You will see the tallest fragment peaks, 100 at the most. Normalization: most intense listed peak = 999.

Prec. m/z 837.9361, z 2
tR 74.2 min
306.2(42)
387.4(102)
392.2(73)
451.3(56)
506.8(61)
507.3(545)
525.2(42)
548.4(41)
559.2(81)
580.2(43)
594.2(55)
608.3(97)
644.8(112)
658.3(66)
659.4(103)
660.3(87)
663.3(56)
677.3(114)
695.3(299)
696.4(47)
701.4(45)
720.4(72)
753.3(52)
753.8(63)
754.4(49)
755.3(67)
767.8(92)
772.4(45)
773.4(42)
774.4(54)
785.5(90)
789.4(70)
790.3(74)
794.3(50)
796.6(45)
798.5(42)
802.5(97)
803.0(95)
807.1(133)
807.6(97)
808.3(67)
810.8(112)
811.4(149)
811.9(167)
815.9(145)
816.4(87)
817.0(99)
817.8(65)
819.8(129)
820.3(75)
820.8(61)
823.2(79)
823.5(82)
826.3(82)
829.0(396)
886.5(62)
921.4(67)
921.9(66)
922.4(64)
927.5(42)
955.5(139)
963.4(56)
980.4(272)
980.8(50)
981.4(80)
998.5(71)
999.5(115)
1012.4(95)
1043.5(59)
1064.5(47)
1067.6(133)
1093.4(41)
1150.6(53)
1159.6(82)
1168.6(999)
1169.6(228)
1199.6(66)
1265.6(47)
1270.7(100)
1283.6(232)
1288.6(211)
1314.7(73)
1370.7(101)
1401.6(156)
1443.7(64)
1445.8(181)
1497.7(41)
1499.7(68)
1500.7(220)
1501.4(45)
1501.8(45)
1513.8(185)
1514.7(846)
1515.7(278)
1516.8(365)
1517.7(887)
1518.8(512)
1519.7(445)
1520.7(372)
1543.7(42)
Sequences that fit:
1. [+304.2071]-SDTSPYGFELVR (99%)
Modifications: a TMTpro tag on the N-terminus
Chemical formula: C69[13C]7H116N16[15N]2O24
Share of listed intensity explained: 35%
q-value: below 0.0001
Species: Streptomyces formicae
Precursor neutral mass: 1673.858 Da
Labelled peaks:
mz,ion
1168.6,y10
507.3,b2
829.0,p-H2O²⁺
695.3,b4
980.4,y8
1283.6,y11
1169.6,y10 13C
1500.7,b11
1288.6,b9
1401.6,b10
955.5,b6
1067.6,y9
677.3,b4-H2O
387.4,y3
608.3,b3
1012.4,b7
1159.6,b8
392.2,b1
720.4,y6
663.3,y5
963.4,y8-NH3
774.4,b5-H2O
1150.6,y10-H2O
1265.6,y11-H2O
696.4,b4 13C
927.5,a6

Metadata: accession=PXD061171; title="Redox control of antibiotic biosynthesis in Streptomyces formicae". Origin (species): Streptomyces formicae. Sample conditions: material: whole-cell biomass; medium: SFM agar; time: 5 days growth. The digest was prepared with trypsin. Instrument and fragmentation method: Orbitrap Eclipse, CID. Fragment m/z values are accurate only to about 0.5.